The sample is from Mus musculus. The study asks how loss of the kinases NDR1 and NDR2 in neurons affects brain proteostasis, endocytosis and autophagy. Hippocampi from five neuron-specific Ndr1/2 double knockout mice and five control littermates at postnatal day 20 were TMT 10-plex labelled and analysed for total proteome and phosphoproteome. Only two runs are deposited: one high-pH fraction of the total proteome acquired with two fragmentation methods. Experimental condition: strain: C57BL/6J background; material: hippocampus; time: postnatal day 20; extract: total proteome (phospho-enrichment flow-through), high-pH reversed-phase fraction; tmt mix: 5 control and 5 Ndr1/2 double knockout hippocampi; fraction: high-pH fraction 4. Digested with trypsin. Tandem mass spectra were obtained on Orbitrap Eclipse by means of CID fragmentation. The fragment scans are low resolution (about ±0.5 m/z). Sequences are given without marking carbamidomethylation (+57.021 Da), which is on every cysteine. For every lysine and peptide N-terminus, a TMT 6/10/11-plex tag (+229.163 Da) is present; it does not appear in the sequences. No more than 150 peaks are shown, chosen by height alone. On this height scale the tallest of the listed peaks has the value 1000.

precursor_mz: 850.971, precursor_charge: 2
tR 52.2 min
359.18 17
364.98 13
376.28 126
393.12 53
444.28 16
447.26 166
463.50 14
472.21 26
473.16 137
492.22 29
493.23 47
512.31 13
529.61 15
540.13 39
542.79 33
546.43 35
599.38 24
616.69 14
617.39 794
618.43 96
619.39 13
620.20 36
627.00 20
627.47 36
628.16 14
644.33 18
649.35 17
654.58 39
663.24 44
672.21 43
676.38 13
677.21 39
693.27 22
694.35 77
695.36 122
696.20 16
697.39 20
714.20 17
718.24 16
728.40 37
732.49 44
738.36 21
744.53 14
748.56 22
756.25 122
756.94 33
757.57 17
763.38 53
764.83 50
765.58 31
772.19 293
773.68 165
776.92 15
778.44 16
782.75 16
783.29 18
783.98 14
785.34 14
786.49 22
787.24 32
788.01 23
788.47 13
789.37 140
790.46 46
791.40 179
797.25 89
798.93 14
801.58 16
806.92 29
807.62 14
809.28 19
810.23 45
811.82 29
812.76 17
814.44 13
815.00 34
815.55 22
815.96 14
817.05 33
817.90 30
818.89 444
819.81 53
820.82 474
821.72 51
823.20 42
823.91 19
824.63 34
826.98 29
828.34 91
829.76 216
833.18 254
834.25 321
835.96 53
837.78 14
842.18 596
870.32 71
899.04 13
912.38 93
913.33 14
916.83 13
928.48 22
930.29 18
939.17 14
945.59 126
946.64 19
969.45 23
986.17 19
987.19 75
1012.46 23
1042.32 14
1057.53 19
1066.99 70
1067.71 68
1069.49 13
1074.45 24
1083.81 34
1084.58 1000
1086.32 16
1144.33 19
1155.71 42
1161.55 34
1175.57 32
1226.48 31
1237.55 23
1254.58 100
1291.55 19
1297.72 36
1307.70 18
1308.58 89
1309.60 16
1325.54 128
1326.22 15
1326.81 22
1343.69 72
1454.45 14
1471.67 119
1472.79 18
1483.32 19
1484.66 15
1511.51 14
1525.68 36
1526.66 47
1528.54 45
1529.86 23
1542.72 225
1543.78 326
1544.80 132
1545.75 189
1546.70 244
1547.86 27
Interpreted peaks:
mz,ion
376.28,y1
393.12,b1
447.26,y2
473.16,y7++
540.13,b2
546.43,y3
617.39,y4
618.43,y4 13C
627.47,b3
728.40,a4
732.49,y5
738.36,b4-H2O
756.25,b4
789.37,y6
790.46,y6 13C
842.18,p-H2O++
912.38,b5
913.33,b5 13C
928.48,y7-NH3
945.59,y7
946.64,y7 13C
969.45,b6
1074.45,y8
1084.58,b7
1155.71,b8
1161.55,y9
1237.55,b9-NH3
1254.58,b9
1308.58,y10 or b10-NH3
1325.54,b10
Top hit: YFSERGDAVAK
Certainty: very strong, 99%
Formula: C71[13C]8H123N17[15N]2O22
Monoisotopic mass: 1699.9299 Da
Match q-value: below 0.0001
Precursor neutral mass: 1699.927 Da
Residues the ladder does not order: none